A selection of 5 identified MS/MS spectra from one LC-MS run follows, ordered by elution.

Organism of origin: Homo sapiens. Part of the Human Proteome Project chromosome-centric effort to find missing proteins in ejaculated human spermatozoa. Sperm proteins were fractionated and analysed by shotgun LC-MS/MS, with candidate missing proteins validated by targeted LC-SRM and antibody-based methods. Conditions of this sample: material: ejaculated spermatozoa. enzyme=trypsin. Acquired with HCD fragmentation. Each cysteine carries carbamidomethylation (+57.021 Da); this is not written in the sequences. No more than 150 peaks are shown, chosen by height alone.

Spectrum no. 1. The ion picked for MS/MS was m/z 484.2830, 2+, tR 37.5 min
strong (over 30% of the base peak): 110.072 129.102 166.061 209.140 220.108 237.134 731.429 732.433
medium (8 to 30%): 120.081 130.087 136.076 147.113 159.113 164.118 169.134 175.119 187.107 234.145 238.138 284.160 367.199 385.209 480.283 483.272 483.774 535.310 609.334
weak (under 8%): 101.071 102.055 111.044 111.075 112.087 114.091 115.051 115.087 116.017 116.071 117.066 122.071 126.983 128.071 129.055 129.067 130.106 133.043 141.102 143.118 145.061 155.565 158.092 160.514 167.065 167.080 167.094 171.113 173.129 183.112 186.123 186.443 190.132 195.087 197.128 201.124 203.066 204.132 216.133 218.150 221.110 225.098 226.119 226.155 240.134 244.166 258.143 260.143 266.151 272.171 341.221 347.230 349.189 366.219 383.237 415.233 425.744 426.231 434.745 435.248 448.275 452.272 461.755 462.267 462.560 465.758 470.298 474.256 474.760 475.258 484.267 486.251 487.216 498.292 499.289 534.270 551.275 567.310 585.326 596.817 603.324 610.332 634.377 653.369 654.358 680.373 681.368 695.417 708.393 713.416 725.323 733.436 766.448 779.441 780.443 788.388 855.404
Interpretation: VHPVSTLSK
Certainty: very strong, 99%
Bonds covered: 8 of 8 | Protein match: L-lactate dehydrogenase A-like 6A (LDHAL6A, Q6ZMR3)
Peaks accounted for: 731.43: y7, 237.13: b2, 110.07: Imm-H, 129.10: y1-H2O, 209.14: a2, 732.43: y7 isotope, 159.11: int. VS-CO, 130.09: y1-NH3, 147.11: y1, 187.11: int. VS, 535.31: y5, 385.21: int. PVST, 169.13: int. PV-CO, 234.15: y2, 238.14: b2 isotope, 284.16: int. PVS, 498.29: int. PVSTL, 434.75: y8^2+, 366.22: y7^2+, 197.13: int. PV, 448.28: y4, 435.25: y8^2+ isotope, 216.13: y2-H2O, 713.42: y7-H2O, 347.23: y3, 634.38: y6, 585.33: int. PVSTLS, 603.32: b6-H2O, 266.15: int. PVS-H2O, 733.44: y7 2nd isotope, 173.13: int. LS-CO, 201.12: int. LS, 111.08: Imm-H isotope, 425.74: y8-H2O^2+, 426.23: y8-NH3^2+, 130.11: y1-H2O isotope, 183.11: int. LS-H2O

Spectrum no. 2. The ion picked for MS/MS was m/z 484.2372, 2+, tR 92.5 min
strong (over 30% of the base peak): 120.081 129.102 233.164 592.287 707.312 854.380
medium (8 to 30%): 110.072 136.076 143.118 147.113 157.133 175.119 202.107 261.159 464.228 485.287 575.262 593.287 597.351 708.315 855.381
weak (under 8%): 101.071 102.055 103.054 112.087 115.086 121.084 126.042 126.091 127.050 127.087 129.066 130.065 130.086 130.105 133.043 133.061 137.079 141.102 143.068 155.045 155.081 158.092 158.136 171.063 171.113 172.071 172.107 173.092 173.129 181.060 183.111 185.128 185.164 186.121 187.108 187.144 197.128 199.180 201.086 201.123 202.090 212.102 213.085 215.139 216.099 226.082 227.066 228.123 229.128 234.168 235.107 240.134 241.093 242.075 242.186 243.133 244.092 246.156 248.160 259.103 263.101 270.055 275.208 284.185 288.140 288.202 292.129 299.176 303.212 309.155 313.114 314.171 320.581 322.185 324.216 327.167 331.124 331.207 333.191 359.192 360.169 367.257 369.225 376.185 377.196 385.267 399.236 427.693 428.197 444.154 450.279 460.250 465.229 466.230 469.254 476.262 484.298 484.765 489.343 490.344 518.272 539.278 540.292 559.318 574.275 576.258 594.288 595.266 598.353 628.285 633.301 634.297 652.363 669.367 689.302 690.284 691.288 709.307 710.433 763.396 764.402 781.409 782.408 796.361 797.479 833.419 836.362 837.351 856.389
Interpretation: LFDQSMAR
Certainty: very strong, 99%
Bonds covered: 7 of 7 | Protein match: Dynein axonemal heavy chain 8 (DNAH8, Q96JB1)
Peaks accounted for: 120.08: Imm-F, 707.31: y6, 233.16: a2, 592.29: y5, 854.38: y7, 708.32: y6 isotope, 175.12: y1, 464.23: y4, 855.38: y7 isotope, 575.26: y5-NH3, 261.16: b2, 593.29: y5 isotope, 121.08: Imm-F isotope, 690.28: y6-NH3, 234.17: a2 isotope, 377.20: y3, 263.10: int. FD, 246.16: y2, 101.07: Imm-Q, 229.13: y2-NH3, 235.11: int. FD-CO, 574.28: y5-H2O, 689.30: y6-H2O, 244.09: int. DQ, 331.12: int. DQS, 313.11: int. DQS-H2O, 594.29: y5 2nd isotope, 158.09: y1-NH3, 376.19: b3, 856.39: y7 2nd isotope, 112.09: Imm-R-NH3, 836.36: y7-H2O, 837.35: y7-NH3, 465.23: y4 isotope, 360.17: y3-NH3, 691.29: y6-NH3 isotope, 427.69: y7^2+, 216.10: int. QS

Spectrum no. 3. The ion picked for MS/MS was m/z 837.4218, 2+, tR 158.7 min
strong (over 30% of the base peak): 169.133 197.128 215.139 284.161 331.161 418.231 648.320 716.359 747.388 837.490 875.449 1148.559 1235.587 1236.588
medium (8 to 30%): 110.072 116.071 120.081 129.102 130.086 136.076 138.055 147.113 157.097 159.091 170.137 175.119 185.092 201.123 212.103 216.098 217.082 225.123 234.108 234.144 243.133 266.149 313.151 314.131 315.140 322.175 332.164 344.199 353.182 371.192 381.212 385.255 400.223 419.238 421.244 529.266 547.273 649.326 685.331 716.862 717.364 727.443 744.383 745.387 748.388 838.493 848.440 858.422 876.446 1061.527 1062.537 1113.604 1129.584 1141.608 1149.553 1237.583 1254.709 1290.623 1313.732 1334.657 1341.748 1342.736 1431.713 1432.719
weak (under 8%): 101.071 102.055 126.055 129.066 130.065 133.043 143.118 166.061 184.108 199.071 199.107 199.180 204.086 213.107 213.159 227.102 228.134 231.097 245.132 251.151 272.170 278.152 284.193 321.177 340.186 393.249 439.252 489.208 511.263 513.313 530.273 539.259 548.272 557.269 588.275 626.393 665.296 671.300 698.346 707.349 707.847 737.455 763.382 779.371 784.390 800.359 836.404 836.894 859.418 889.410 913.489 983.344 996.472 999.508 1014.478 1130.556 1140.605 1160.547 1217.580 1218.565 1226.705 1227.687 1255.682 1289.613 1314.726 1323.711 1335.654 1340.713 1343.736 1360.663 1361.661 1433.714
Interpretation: ELPVSSWQVTEPSSK
Certainty: very strong, 99%
Bonds covered: 13 of 14 | Protein match: IQ domain-containing protein K (IQCK, Q8N0W5)
Peaks accounted for: 418.23: y4, 169.13: int. PV-CO, 1235.59: y11, 215.14: a2, 197.13: int. PV, 716.36: y13^2+, 648.32: y6, 747.39: y7, 1148.56: y10, 1236.59: y11 isotope, 284.16: int. PVS, 875.45: y8, 716.86: y13^2+ isotope, 1061.53: y9, 129.10: y1-H2O, 243.13: b2, 159.09: Imm-W, 185.09: int. PS, 529.27: y5-H2O, 234.14: y2, 1431.71: y13, 266.15: int. PVS-H2O, 748.39: y7 isotope, 322.18: b3-H2O, 147.11: y1, 1149.55: y10 isotope, 419.24: y4 isotope, 547.27: y5, 717.36: y13^2+ 2nd isotope, 858.42: y8-NH3, 685.33: int. PVSSWQ, 1062.54: y9 isotope, 157.10: int. PS-CO, 1334.66: y12, 130.09: y1-NH3, 649.33: y6 isotope, 400.22: y4-H2O, 1432.72: y13 isotope, 371.19: int. PVSS, 225.12: b2-H2O, 201.12: int. VT, 421.24: b4-H2O, 170.14: int. PV-CO isotope, 1237.58: y11 2nd isotope, 876.45: y8 isotope, 102.06: a1, 707.35: y13-H2O^2+, 321.18: y3, 101.07: Imm-Q, 340.19: b3, 707.85: y13-H2O^2+ isotope, 557.27: int. PVSSW, 1335.65: y12 isotope, 489.21: int. SSWQ, 227.10: int. EP, 439.25: b4, 548.27: y5 isotope, 530.27: y5-H2O isotope, 1217.58: y11-H2O, 231.10: int. TE, 228.13: int. QV, 1130.56: y10-H2O, 859.42: y8-NH3 isotope, 1433.71: y13 2nd isotope, 1218.57: y11-NH3, 199.11: int. EP-CO

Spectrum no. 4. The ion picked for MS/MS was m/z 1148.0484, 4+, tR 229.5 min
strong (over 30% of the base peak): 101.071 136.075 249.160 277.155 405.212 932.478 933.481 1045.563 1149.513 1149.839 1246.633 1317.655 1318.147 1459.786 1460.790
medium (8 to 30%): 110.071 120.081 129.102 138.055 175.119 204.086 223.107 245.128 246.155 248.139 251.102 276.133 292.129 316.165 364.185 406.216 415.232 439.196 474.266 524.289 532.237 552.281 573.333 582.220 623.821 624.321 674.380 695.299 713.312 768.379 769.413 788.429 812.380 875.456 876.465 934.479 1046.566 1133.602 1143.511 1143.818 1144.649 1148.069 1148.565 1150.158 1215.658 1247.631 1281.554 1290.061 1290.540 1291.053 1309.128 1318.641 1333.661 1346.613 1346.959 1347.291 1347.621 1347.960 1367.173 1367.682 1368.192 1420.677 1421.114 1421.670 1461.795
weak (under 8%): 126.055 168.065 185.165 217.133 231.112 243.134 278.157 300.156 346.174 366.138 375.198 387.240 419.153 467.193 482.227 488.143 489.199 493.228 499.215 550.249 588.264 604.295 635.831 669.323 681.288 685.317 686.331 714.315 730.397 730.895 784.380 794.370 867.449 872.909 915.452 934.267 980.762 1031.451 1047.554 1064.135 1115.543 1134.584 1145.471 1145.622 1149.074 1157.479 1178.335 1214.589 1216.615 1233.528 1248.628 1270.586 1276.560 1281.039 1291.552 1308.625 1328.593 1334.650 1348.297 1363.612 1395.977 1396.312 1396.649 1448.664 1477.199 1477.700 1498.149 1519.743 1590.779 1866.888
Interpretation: IYQFPDCDSDEDEDFKLQDQALKESIPFAVIGSNTVVEAR
Certainty: strong, 90%
Bonds covered: 15 of 39 | Protein match: Septin-4 (SEPTIN4, O43236)
Peaks accounted for: 932.48: y9, 405.21: b3, 933.48: y9 isotope, 1459.79: y14, 1045.56: y10, 136.08: Imm-Y, 1460.79: y14 isotope, 249.16: a2, 277.16: b2, 101.07: Imm-Q, 875.46: y8, 1046.57: y10 isotope, 406.22: b3 isotope, 316.17: int. PFA, 246.16: y2, 552.28: b4, 788.43: y7, 474.27: y4, 175.12: y1, 1461.80: y14 2nd isotope, 934.48: y9 2nd isotope, 415.23: int. PFAV, 876.47: y8 isotope, 524.29: a4, 1215.66: y12, 573.33: y5, 674.38: y6, 439.20: int. YQF, 120.08: Imm-F, 375.20: y3, 300.16: int. VEA, 915.45: y9-NH3, 488.14: int. PDCD, 1448.66: b38^3+, 730.40: y14^2+, 730.90: y14^2+ isotope, 278.16: b2 isotope

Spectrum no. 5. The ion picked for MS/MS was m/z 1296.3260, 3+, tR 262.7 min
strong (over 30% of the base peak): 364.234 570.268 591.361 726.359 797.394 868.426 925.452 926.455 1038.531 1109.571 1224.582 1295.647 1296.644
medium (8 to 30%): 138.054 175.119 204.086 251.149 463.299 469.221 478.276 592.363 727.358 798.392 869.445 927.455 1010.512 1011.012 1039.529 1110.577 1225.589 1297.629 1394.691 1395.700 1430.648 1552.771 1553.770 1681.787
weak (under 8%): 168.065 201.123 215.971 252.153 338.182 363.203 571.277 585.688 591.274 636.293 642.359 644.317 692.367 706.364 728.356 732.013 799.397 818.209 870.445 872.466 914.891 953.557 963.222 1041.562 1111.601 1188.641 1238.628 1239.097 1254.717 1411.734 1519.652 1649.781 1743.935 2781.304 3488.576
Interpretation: IHLVQPPPASTITCINNYSVESAVADALGAAGVTMYR
Certainty: very strong, 99%
Bonds covered: 21 of 36 | Protein match: Cilia- and flagella-associated protein 61 (CFAP61, Q8NHU2)
Peaks accounted for: 925.45: y9, 591.36: b5, 726.36: y6, 926.46: y9 isotope, 1038.53: y10, 570.27: y4, 364.23: b3, 797.39: y7, 1109.57: y11, 1224.58: y12, 868.43: y8, 1225.59: y12 isotope, 251.15: b2, 727.36: y6 isotope, 592.36: b5 isotope, 1039.53: y10 isotope, 927.46: y9 2nd isotope, 1010.51: b18^2+, 1394.69: y14, 1011.01: b18^2+ isotope, 798.39: y7 isotope, 1681.79: y17, 1553.77: y16 isotope, 463.30: b4, 175.12: y1, 1395.70: y14 isotope, 478.28: int. HLVQ, 1552.77: y16, 469.22: y3, 1110.58: y11 isotope, 338.18: y2, 1238.63: b23-NH3^2+, 953.56: b9, 252.15: b2 isotope, 363.20: int. PPPA, 1254.72: b12, 728.36: y6 2nd isotope, 799.40: y7 2nd isotope, 201.12: int. VT